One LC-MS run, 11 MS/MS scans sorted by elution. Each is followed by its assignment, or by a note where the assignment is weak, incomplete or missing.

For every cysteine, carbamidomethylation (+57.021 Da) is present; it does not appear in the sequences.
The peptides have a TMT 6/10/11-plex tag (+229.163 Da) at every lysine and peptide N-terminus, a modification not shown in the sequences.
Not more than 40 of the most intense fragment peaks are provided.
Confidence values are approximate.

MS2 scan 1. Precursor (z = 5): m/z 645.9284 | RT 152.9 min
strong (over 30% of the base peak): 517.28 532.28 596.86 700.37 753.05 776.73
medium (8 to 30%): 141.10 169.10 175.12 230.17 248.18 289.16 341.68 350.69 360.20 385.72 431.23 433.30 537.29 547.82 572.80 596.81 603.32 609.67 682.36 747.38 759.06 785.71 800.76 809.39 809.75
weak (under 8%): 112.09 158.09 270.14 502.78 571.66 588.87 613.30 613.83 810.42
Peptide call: SAEPRPHS[Phospho]APNKNNSNDAVPATAAGGR selected as M+1 (prob. 90%)
Calculated mass: 3223.5889 Da
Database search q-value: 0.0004
Assignments: imm. R-NH3 = 112.09 | internal-AP-CO = 141.10 | y1-NH3 = 158.09 | internal-AP = 169.10 | y1 = 175.12 | whole tag = 230.17 | internal-PAT = 270.14 | y3 = 289.16 | y8-H2O^2+ = 341.68 | y8^2+ = 350.69 | y4 = 360.20 | b5^2+ = 385.72 | y5 = 431.23 | b7^2+ = 502.78 | b3 = 517.28 | y6 = 532.28 | b8-H3PO4^2+ = 537.29 | b9-H3PO4^2+ = 572.80 | y7 = 603.32 | y8-H2O = 682.36 | y8 = 700.37 | b17^3+ = 785.71 | b18^3+ = 809.39

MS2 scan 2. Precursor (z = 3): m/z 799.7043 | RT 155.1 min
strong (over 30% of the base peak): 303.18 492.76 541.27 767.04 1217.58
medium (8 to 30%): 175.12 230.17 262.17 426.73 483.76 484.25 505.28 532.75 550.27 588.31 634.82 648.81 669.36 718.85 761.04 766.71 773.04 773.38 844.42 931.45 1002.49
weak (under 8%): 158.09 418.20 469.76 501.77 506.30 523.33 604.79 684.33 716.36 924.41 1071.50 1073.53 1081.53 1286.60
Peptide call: HRYPS[Phospho]NN[Deamidated]GSAASAGGAGLDAGR selected as M+1 (prob. 90%)
Calculated mass: 2395.0869 Da
Assignments: y1-NH3 = 158.09 | y1 = 175.12 | whole tag = 230.17 | b2^2+ = 262.17 | y3 = 303.18 | y4 = 418.20 | b5-H3PO4^2+ = 426.73 | b6-H3PO4^2+ = 483.76 | b2-NH3 = 506.30 | b2 = 523.33 | b7-H3PO4^2+ = 541.27 | y6 = 588.31 | b10-H3PO4^2+ = 648.81 | b3-NH3 = 669.36 | b11-H3PO4^2+ = 684.33 | y8 = 716.36 | precursor-H3PO4^3+ = 766.71 | precursor-H3PO4^3+ isotope = 767.04 | y9 = 773.38 | y10 = 844.42 | b17-H2O^2+ = 924.41 | y11 = 931.45 | y12 = 1002.49 | y13 = 1073.53 | b7-H3PO4 = 1081.53 | y15 = 1217.58

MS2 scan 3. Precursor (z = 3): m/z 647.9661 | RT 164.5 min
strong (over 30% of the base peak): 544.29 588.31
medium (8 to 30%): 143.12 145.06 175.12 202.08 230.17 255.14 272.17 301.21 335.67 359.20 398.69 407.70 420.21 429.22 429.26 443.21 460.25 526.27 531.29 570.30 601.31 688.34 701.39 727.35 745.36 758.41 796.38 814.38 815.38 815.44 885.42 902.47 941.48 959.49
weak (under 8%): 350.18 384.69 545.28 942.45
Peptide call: AQN[Deamidated]GSGS[Phospho]AGSGGLGATSPR (prob. 90%)
Calculated mass: 1940.8792 Da
Assignments: internal-GS = 145.06 | y1 = 175.12 | internal-GSG = 202.08 | whole tag = 230.17 | y2-NH3 = 255.14 | y2 = 272.17 | b1 = 301.21 | y3 = 359.20 | b2 = 429.26 | y4 = 460.25 | y5 = 531.29 | b3 = 544.29 | y6-H2O = 570.30 | y6 = 588.31 | b4 = 601.31 | b5 = 688.34 | y7 = 701.39 | b6-H2O = 727.35 | b6 = 745.36 | y8 = 758.41 | b7-H3PO4 = 814.38 | b8-H3PO4 = 885.42 | y10 = 902.47 | y11-H2O = 941.48 | y11 = 959.49

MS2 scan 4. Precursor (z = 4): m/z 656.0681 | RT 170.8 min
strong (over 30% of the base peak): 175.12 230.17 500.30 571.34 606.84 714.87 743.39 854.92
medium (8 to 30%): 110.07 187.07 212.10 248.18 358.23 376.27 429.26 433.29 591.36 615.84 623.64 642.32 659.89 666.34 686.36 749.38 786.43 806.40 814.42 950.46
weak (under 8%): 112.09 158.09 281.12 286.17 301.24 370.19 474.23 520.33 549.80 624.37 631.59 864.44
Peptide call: GAAAAN[Deamidated]GAPNS[Phospho]PPRQPGGPPASPDR selected as M+1 (prob. 90%)
Calculated mass: 2619.2394 Da
Assignments: imm. R-NH3 = 112.09 | y1-NH3 = 158.09 | y1 = 175.12 | internal-AN[Deamidated] = 187.07 | internal-PN = 212.10 | whole tag = 230.17 | b2 = 358.23 | y7^2+ = 370.19 | b3 = 429.26 | y4 = 474.23 | b4 = 500.30 | b5 = 571.34 | y6 = 642.32 | y13^2+ = 666.34 | b6 = 686.36 | y14^2+ = 714.87 | b7 = 743.39 | y15-H3PO4^2+ = 749.38 | a8 = 786.43 | y16-H3PO4^2+ = 806.40 | b8 = 814.42 | y17-H3PO4^2+ = 854.92 | y10 = 950.46

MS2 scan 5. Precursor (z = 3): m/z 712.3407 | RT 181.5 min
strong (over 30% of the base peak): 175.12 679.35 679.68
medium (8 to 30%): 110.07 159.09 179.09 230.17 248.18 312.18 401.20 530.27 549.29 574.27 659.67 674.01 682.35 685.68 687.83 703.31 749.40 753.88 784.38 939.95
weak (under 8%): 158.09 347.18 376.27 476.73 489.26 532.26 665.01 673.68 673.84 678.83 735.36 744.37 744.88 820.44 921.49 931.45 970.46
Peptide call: GQDRDWQTASLPAS[Phospho]HR selected as M+1 (prob. 98%)
Calculated mass: 2132.9956 Da
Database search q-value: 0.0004
Assignments: imm. H = 110.07 | y1-NH3 = 158.09 | imm. W = 159.09 | y1 = 175.12 | whole tag = 230.17 | y2 = 312.18 | b5^2+ = 401.20 | b3 = 530.27 | y5-H3PO4 = 549.29 | y10^2+ = 574.27 | b10-H2O^2+ = 678.83 | precursor-H3PO4^3+ = 679.35 | precursor-H3PO4^3+ isotope = 679.68 | b10^2+ = 687.83 | b11-H2O^2+ = 735.36 | b11^2+ = 744.37 | b11^2+ isotope = 744.88 | y7-H3PO4 = 749.40 | y13-H3PO4^2+ = 753.88 | b5-NH3 = 784.38 | y8-H3PO4 = 820.44 | y9-H3PO4 = 921.49 | b6-NH3 = 970.46

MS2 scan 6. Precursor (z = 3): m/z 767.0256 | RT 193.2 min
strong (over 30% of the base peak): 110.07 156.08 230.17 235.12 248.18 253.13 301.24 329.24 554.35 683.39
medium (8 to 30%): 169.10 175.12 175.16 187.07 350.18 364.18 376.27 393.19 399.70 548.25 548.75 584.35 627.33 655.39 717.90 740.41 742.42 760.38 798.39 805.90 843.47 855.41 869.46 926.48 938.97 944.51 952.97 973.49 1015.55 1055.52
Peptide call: DAAGGS[Phospho]GAGGGGSAATTSAPALGAR selected as M+2 (prob. 90%)
Calculated mass: 2296.0648 Da
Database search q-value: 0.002
Assignments: y1 = 175.12 | whole tag = 230.17 | y6 = 584.35 | y7 = 655.39 | y8 = 742.42 | b8-H3PO4 = 798.39 | y9 = 843.47 | b9-H3PO4 = 855.41 | y10 = 944.51 | y11 = 1015.55

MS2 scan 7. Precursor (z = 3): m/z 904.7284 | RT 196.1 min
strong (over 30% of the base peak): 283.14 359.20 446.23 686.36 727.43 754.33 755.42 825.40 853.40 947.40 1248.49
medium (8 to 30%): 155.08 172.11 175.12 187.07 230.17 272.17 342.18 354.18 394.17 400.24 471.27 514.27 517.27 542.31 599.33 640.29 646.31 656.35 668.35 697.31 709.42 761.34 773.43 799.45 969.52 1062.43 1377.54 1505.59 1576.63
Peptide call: TS[Phospho]AAGGVPGQAGAEGEDGEDEASPSR selected as M+1 (prob. 65%) / T[Phospho]SAAGGVPGQAGAEGEDGEDEASPSR selected as M+1 (prob. 35%)
Too few site-determining ions to place the modification firmly.
Assignments, assuming the first: internal-PG = 155.08 | y1 = 175.12 | internal-EG = 187.07 | whole tag = 230.17 | internal-PGQ = 283.14 | y3-NH3 = 342.18 | internal-PGQA = 354.18 | y3 = 359.20 | b2-H3PO4 = 400.24 | y4 = 446.23 | b3-H3PO4 = 471.27 | y5 = 517.27 | b4-H3PO4 = 542.31 | b5-H3PO4 = 599.33 | b4 = 640.29 | y6 = 646.31 | b6-H3PO4 = 656.35 | b5 = 697.31 | b6 = 754.33 | b7-H3PO4 = 755.42 | y7 = 761.34 | a7 = 825.40 | b7 = 853.40 | y9 = 947.40 | y10 = 1062.43 | y12 = 1248.49 | y13 = 1377.54 | y15 = 1505.59 | y16 = 1576.63

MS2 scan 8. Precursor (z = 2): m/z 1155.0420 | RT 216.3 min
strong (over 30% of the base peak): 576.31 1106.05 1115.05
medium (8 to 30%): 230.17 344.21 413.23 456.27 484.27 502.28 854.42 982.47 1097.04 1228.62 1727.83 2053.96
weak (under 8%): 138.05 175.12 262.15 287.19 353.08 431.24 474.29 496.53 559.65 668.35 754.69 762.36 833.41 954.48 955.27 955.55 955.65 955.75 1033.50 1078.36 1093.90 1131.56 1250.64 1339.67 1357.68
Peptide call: GGSAPS[Phospho]GEQPVAGAAADATAASR selected as M+1 (prob. 95%)
Calculated mass: 2307.0695 Da
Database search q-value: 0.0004
Assignments: y1 = 175.12 | whole tag = 230.17 | y2 = 262.15 | b1 = 287.19 | b2 = 344.21 | b3-H2O = 413.23 | b3 = 431.24 | a4 = 474.29 | b4-H2O = 484.27 | b4 = 502.28 | y6 = 576.31 | b6-H3PO4 = 668.35 | y8 = 762.36 | y9 = 833.41 | b8-H3PO4 = 854.42 | b9-H3PO4 = 982.47 | y13 = 1131.56 | y14 = 1228.62

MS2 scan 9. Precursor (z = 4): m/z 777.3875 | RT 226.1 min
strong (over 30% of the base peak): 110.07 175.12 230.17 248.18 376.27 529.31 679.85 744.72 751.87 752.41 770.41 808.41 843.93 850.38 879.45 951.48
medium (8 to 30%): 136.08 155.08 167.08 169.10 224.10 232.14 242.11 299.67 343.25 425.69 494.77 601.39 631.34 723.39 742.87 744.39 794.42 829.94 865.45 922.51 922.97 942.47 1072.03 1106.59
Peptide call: AGSSAAASRPGTN[Deamidated]GSLAASGPSGLPGS[Phospho]PSLGR selected as M+1 (prob. 90%)
Calculated mass: 3104.5091 Da
Assignments: internal-PG = 155.08 | y1 = 175.12 | internal-SGP-H2O = 224.10 | whole tag = 230.17 | y2 = 232.14 | internal-SGP = 242.11 | y6-H3PO4^2+ = 299.67 | y8^2+ = 425.69 | b9^2+ = 494.77 | y5 = 529.31 | b13^2+ = 679.85 | b15-H2O^2+ = 742.87 | b15^2+ = 751.87 | y8-H3PO4 = 752.41 | b16^2+ = 808.41 | b17^2+ = 843.93 | y8 = 850.38 | b18^2+ = 879.45 | y10-H3PO4 = 922.51 | b19^2+ = 922.97 | b20-H2O^2+ = 942.47 | b20^2+ = 951.48 | b23^2+ = 1072.03 | y12-H3PO4 = 1106.59

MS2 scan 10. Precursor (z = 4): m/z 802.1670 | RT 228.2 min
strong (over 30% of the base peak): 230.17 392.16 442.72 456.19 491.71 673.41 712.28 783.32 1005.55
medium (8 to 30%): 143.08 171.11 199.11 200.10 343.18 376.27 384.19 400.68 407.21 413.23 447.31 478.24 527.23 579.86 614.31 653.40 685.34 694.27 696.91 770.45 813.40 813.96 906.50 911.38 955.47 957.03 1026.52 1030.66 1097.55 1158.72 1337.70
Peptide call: GGS[Phospho]GSGAQAAAAPTGQSFSFGAKPEAK selected as M+1 (prob. 95%)
Calculated mass: 3203.6221 Da
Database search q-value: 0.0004
Assignments: internal-AA = 143.08 | internal-PT-CO = 171.11 | internal-PT = 199.11 | internal-AQ = 200.10 | whole tag = 230.17 | y1 = 376.27 | internal-PTGQ = 384.19 | b3-H3PO4 = 413.23 | y2 = 447.31 | y7^2+ = 579.86 | b6-H3PO4 = 614.31 | y8^2+ = 653.40 | y4 = 673.41 | b7-H3PO4 = 685.34 | b6-H2O = 694.27 | y9^2+ = 696.91 | b6 = 712.28 | y10^2+ = 770.45 | b7 = 783.32 | b8-H3PO4 = 813.40 | y11^2+ = 813.96 | y13^2+ = 906.50 | b8 = 911.38 | b10-H3PO4 = 955.47 | y14^2+ = 957.03 | y15^2+ = 1005.55 | b11-H3PO4 = 1026.52 | y5 = 1030.66 | b12-H3PO4 = 1097.55 | y7 = 1158.72

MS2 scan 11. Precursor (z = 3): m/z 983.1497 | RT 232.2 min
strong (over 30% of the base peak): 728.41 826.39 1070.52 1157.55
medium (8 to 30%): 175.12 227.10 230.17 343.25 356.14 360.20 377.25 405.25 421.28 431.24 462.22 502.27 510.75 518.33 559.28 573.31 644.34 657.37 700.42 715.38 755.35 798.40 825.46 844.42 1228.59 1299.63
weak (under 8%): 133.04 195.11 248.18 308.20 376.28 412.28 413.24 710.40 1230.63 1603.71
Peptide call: LS[Phospho]TSGAPPPILSGCAASPEEAAAAAGQR selected as M+1 (prob. 70%) / LSTS[Phospho]GAPPPILSGCAASPEEAAAAAGQR selected as M+1 (prob. 15%) / LST[Phospho]SGAPPPILSGCAASPEEAAAAAGQR selected as M+1 (prob. 10%)
Too few site-determining ions to place the modification firmly.
Assignments, assuming the first: imm. C(cam) = 133.04 | y1 = 175.12 | internal-PP = 195.11 | internal-PE = 227.10 | whole tag = 230.17 | internal-PPI = 308.20 | b1 = 343.25 | internal-PEE = 356.14 | y3 = 360.20 | internal-PPPI = 405.25 | b2-H3PO4 = 412.28 | internal-PPIL = 421.28 | y4 = 431.24 | y5 = 502.27 | internal-PPPIL = 518.33 | y6 = 573.31 | y7 = 644.34 | b5-H3PO4 = 657.37 | y8 = 715.38 | b6-H3PO4 = 728.41 | b5 = 755.35 | a6 = 798.40 | b7-H3PO4 = 825.46 | b6 = 826.39 | y9 = 844.42 | y11 = 1070.52 | y12 = 1157.55 | y13 = 1228.59 | b10 = 1230.63 | y14 = 1299.63 | y17 = 1603.71

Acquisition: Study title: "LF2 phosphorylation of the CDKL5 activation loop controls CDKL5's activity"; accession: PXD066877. The sample was taken from Chlamydomonas reinhardtii. Experimental condition: method: TMT 6-plex, Q Exactive Plus. The protease here was trypsin. Fragment ions were generated by HCD.